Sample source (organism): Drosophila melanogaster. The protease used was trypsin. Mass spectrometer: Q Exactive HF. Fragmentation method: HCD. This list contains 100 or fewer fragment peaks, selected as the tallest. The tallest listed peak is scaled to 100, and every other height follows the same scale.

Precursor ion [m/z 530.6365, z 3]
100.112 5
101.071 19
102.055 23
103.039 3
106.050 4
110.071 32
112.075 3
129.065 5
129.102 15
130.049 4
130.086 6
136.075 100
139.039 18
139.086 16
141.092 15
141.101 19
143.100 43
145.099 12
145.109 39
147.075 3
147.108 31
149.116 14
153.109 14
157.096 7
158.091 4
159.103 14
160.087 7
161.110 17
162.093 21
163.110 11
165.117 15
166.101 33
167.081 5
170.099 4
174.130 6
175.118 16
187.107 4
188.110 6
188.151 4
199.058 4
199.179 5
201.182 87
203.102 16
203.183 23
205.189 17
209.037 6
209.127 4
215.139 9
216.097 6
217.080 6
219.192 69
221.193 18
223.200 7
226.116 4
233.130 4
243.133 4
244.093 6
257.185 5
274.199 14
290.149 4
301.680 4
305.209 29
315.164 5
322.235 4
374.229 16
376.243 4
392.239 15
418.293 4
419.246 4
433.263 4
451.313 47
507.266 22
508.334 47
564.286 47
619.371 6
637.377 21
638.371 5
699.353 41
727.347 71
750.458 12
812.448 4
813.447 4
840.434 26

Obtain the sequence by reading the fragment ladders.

Precursor m/z = 530.6365, charge = 3+, neutral mass = 1588.888 Da.

We read the y series from the C-terminus, starting from water plus a proton (19.018):
y1 451.313: +432.295 = K(+304.21)
y2 508.334: +57.021 = G
y3 637.377: +129.043 = E
y4 750.458: +113.081 = L/I
Delta (MH+ - last y): 839.44 = a gap that this step does not resolve

Beginning at a proton (1.007), read the b ions from the N-terminus:
b1 392.239: +391.232 = S with the terminal +304.21
b2 507.266: +115.027 = D
b3 564.286: +57.020 = G
b4 727.347: +163.061 = Y
b5 840.434: +113.087 = L/I

The matching peptide is (+304.21)-SDGYILEGK(+304.21); 1588.892 Da is its calculated mass. The steps do not tell L from I, so the letters chosen there are not shown by the ladders.

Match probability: 0.99
Peak labels:
ion	m/z
imm. E	102.055
imm. Y	136.075
tag ion	305.209
b1	392.239
y1	451.313
b2	507.266
y2	508.334
b3	564.286
y3-H2O	619.371
y3	637.377
a4	699.353
b4	727.347
y4	750.458
b5	840.434